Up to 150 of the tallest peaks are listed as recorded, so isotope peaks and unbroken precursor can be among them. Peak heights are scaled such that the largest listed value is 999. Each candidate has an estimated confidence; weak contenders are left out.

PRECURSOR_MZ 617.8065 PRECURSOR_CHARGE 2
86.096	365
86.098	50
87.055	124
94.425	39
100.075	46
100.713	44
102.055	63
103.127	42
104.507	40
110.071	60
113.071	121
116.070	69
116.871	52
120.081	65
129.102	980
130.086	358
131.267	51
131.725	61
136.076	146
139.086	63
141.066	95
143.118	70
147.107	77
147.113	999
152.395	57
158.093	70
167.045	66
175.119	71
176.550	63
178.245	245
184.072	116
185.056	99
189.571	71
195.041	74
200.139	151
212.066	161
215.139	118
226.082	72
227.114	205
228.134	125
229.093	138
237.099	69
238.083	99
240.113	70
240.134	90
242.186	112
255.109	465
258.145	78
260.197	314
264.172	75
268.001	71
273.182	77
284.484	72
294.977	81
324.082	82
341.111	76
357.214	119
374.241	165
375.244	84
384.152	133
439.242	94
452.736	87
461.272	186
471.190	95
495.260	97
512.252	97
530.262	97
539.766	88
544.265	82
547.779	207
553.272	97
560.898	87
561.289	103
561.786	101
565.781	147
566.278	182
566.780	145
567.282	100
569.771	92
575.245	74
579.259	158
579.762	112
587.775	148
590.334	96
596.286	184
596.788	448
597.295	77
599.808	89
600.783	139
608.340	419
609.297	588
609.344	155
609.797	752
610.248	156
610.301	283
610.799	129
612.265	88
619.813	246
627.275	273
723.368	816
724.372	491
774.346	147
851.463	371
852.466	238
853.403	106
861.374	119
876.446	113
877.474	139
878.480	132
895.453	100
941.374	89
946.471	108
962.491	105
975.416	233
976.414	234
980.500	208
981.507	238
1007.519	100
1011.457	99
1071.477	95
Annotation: 147.11 [y1]; 260.20 [y2]; 374.24 [y3]; 461.27 [y4]; 608.34 [y5]; 723.37 [y6]; 851.46 [y7]; 980.50 [y8]; 547.78 [y9^2+]; 141.07 [b1]; 255.11 [b2]; 384.15 [b3]; 512.25 [b4]; 627.28 [b5]; 774.35 [b6]; 861.37 [b7]; 975.42 [b8]; 129.10 [y1-H2O]; 130.09 [y1-NH3]; 242.19 [y2-H2O]; 357.21 [y3-NH3]; 590.33 [y5-H2O]; 962.49 [y8-H2O]; 237.10 [b2-H2O]; 238.08 [b2-NH3]; 610.25 [b5-NH3]; 1071.48 [b9-NH3]; 113.07 [a1]; 227.11 [a2]; 609.30 [precursor-NH3^2+]; 200.14 [internal-NL-CO]; 228.13 [internal-NL]; 240.13 [internal-EK-H2O]; 258.15 [internal-EK]; 86.10 [immonium L/I]; 87.06 [immonium N]; 102.06 [immonium E]; 120.08 [immonium F]; 375.24 [y3 13C]; 609.34 [y5 13C]; 609.80 [precursor-NH3^2+ 13C]; 610.30 [precursor-NH3^2+ 13C2]; 610.80 [precursor-NH3^2+ 13C3]; 724.37 [y6 13C]; 852.47 [y7 13C]; 976.41 [b8 13C]; 981.51 [y8 13C]
Best candidate: [Delta:H(2)C(2)]-NNEKDFSNLK
Estimated probability: 90%
Theoretical neutral mass: 1233.5990 Da; Precursor mass error: -0.4 ppm; Bond coverage: 9 of 9; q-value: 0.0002; Residues whose order the peaks leave open: none

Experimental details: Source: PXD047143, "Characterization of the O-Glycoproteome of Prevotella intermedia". The sample was taken from Prevotella intermedia ATCC 25611 = DSM 20706. Experimental condition: strain: ATCC 25611. The digestion used trypsin. Mass spectrometer: Orbitrap Fusion Lumos.